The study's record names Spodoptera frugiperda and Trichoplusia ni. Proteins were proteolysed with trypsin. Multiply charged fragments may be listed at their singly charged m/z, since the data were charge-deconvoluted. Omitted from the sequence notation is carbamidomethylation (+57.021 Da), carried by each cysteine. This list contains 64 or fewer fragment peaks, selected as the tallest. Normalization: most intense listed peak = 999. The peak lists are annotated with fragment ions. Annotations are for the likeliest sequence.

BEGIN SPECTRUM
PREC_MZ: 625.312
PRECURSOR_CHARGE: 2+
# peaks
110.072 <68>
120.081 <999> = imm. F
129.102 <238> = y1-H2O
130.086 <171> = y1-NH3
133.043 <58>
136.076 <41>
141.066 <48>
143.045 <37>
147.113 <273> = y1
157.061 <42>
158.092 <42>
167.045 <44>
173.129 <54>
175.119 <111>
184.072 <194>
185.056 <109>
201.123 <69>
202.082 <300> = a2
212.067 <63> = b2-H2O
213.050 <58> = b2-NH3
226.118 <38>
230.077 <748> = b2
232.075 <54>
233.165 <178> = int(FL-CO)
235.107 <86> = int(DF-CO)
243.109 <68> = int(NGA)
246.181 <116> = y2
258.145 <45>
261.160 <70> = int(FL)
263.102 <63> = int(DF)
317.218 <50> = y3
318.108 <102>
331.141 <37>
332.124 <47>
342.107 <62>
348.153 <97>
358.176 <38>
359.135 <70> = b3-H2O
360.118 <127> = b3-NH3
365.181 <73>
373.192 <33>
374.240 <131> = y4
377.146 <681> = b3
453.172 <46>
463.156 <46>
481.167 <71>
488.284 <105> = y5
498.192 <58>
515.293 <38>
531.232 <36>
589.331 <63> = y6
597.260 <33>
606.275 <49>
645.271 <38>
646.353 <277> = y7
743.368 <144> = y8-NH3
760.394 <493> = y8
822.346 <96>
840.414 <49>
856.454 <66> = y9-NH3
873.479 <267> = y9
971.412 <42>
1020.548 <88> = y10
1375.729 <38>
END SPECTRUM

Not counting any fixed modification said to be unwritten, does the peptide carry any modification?
No modification to report.

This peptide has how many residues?
12 residues in total.

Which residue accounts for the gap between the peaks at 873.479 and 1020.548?
Peak-to-peak difference 147.069; matches phenylalanine (F), residue mass 147.068.

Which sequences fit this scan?
NDFLNGTNGAVK, 99%

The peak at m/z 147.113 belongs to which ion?
The peak at m/z 147.113 is the ion y1, which here means the last residue (K), charge 1+.

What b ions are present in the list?
b2 and b3.

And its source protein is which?
Caprin homolog (LOC118282058, A0A9R0F486, Spodoptera frugiperda), residues 135 to 146; number of other genes with the same peptide: 2.

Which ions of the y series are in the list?
y1, y2, y3, y4, y5, y6, y7, y8, y9 and y10.